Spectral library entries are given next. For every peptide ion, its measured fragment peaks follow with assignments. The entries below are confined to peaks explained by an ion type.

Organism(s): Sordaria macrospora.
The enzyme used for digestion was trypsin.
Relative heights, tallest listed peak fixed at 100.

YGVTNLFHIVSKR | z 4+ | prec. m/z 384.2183
- m/z 120.081 I 34 "imm. F"
- m/z 129.102 I 60 "int. GV-CO"
- m/z 136.075 I 100 "imm. Y"
- m/z 157.097 I 11 "int. GV"
- m/z 175.118 I 16 "y1"
- m/z 193.097 I 5 "a2"
- m/z 201.123 I 4 "int. VT"
- m/z 216.097 I 16 "int. TN"
- m/z 221.091 I 12 "b2"
- m/z 223.155 I 7 "int. HI-CO"
- m/z 251.149 I 5 "int. HI"
- m/z 257.139 I 4 "int. FH-CO"
- m/z 285.133 I 14 "int. FH"
- m/z 303.212 I 3 "y2"
- m/z 320.160 I 4 "b3"
- m/z 329.181 I 6 "int. TNL"
- m/z 390.244 I 13 "y3"
- m/z 398.218 I 8 "int. LFH"
- m/z 403.194 I 9 "b4-H2O"
- m/z 489.314 I 38 "y4"
- m/z 548.816 I 5 "y9-NH3^2+"
- m/z 602.397 I 50 "y5"
- m/z 739.457 I 58 "y6"
- m/z 886.520 I 33 "y7"
- m/z 999.598 I 10 "y8"
- m/z 1113.647 I 8 "y9"
- m/z 1197.661 I 15 "y10-NH3"
- m/z 1214.693 I 28 "y10"
Confidence: 99%

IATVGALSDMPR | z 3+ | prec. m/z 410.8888
- m/z 86.094 I 100 "imm. L/I"
- m/z 104.053 I 7 "imm. M"
- m/z 157.134 I 10 "a2"
- m/z 173.092 I 4 "int. AT"
- m/z 173.129 I 18 "int. TV-CO"
- m/z 175.072 I 4 "int. SD-CO"
- m/z 175.119 I 16 "y1"
- m/z 183.113 I 4 "int. TV-H2O"
- m/z 185.129 I 9 "b2"
- m/z 201.123 I 8 "int. TV"
- m/z 203.066 I 6 "int. SD"
- m/z 228.134 I 5 "int. VGA"
- m/z 242.150 I 4 "int. GAL"
- m/z 255.145 I 17 "y2-NH3"
- m/z 258.145 I 4 "int. TVG"
- m/z 268.166 I 3 "b3-H2O"
- m/z 272.172 I 25 "y2"
- m/z 329.182 I 7 "int. ATVG"
- m/z 403.212 I 70 "y3"
- m/z 424.256 I 11 "b5-H2O"
- m/z 442.267 I 3 "b5"
- m/z 485.309 I 4 "a6"
- m/z 495.293 I 21 "b6-H2O"
- m/z 513.302 I 5 "b6"
- m/z 518.240 I 36 "y4"
- m/z 587.261 I 4 "y5-H2O"
- m/z 605.272 I 82 "y5"
- m/z 718.355 I 6 "y6"
- m/z 828.398 I 11 "y8-H2O"
- m/z 846.414 I 14 "y8"
Confidence: 99%

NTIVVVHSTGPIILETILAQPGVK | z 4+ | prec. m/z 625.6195
- m/z 187.143 I 8 "int. TI-CO"
- m/z 188.103 I 22 "a2"
- m/z 189.087 I 4 "int. ST"
- m/z 198.088 I 8 "b2-H2O"
- m/z 215.139 I 12 "int. TI"
- m/z 216.098 I 20 "b2"
- m/z 243.133 I 12 "int. LE"
- m/z 254.150 I 7 "int. PGV"
- m/z 311.171 I 7 "b3-H2O"
- m/z 329.181 I 13 "b3"
- m/z 400.255 I 100 "y4"
- m/z 428.252 I 4 "b4"
- m/z 510.301 I 5 "b5-NH3"
- m/z 511.289 I 9 "y5-NH3"
- m/z 599.348 I 59 "y6"
- m/z 712.432 I 93 "y7"
- m/z 825.511 I 13 "y8"
- m/z 926.562 I 13 "y9"
- m/z 1008.550 I 7 "b10"
- m/z 1055.600 I 5 "y10"
- m/z 1218.672 I 41 "b12"
- m/z 1331.765 I 9 "b13"
Confidence: 99%

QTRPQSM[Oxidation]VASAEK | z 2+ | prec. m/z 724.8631
- m/z 129.103 I 50 "y1-H2O"
- m/z 130.087 I 16 "y1-NH3"
- m/z 147.113 I 32 "y1"
- m/z 258.146 I 25 "y2-H2O"
- m/z 276.158 I 8 "y2"
- m/z 347.193 I 5 "y3"
- m/z 386.215 I 6 "b3"
- m/z 434.226 I 10 "y4"
- m/z 472.726 I 6 "b8^2+"
- m/z 505.262 I 10 "y5"
- m/z 692.863 I 100 "precursor-CH4SO^2+"
- m/z 716.348 I 6 "precursor-NH3^2+"
- m/z 1038.533 I 8 "b10-CH4SO"
- m/z 1102.517 I 10 "b10"
- m/z 1173.573 I 10 "b11"
- m/z 1238.612 I 20 "b12-CH4SO"
- m/z 1302.606 I 9 "b12"
Confidence: 99%